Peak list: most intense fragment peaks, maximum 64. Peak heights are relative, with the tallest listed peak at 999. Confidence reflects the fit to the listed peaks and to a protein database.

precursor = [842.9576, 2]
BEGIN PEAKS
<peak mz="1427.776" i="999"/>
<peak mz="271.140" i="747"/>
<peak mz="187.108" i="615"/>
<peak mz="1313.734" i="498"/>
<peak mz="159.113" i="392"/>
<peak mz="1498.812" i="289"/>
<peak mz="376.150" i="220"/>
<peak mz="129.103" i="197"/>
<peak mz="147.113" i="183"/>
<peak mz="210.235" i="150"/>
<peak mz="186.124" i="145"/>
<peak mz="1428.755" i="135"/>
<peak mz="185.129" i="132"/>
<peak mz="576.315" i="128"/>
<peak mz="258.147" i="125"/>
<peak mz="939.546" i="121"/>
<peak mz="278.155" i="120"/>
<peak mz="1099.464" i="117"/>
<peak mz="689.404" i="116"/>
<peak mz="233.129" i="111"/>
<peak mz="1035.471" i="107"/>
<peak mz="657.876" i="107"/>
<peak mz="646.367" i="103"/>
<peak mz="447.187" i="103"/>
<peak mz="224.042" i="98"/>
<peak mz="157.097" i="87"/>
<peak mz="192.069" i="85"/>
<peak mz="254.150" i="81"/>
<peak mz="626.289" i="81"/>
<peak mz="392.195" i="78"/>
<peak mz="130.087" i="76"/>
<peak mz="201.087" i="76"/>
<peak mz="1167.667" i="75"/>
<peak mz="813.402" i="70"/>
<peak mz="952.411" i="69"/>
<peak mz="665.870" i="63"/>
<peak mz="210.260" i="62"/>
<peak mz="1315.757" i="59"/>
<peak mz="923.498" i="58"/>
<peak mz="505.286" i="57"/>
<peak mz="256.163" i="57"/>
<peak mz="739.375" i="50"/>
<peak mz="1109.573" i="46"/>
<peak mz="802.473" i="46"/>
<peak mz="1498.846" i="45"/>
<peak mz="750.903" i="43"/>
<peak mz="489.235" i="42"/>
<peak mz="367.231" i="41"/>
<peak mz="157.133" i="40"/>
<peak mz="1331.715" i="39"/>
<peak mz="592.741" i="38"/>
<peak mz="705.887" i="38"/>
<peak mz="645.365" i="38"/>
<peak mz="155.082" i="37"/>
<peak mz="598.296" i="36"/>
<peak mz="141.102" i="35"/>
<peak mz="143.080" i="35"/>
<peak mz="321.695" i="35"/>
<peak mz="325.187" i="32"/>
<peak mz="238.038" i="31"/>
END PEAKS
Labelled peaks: y12 = 1427.78; b2 = 187.11; a2 = 159.11; y13 = 1498.81; int PYD = 376.15; y1-H2O = 129.10; y1 = 147.11; int LA = 185.13; y5 = 576.32; b3 = 258.15; y8 = 939.55; y2 = 278.16; y6 = 689.40; int APYD = 447.19; y3 = 392.20; y1-NH3 = 130.09; y10 = 1167.67; y11^2 = 665.87; y4 = 505.29; int PYDLHI = 739.38; y7 = 802.47; int PYDL = 489.24; int LA-CO = 157.13; y12-NH3^2 = 705.89
What it could be: {"SVAPYDLHILALNMK": 0.99}
Molecular formula: C77H125N19O21S; Calculated monoisotopic mass: 1683.9018 Da; Mass error: -0.7 ppm; Organism: Bacillus subtilis; Precursor neutral mass: 1683.901 Da; Order taken from the database: S1-V2, D6-L7

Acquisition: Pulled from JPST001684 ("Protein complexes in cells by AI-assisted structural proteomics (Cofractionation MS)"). The sample derives from Bacillus subtilis subsp. subtilis str. 168. The sample: strain: 168. The proteins underwent trypsin digestion. For these measurements the instrument was Q Exactive.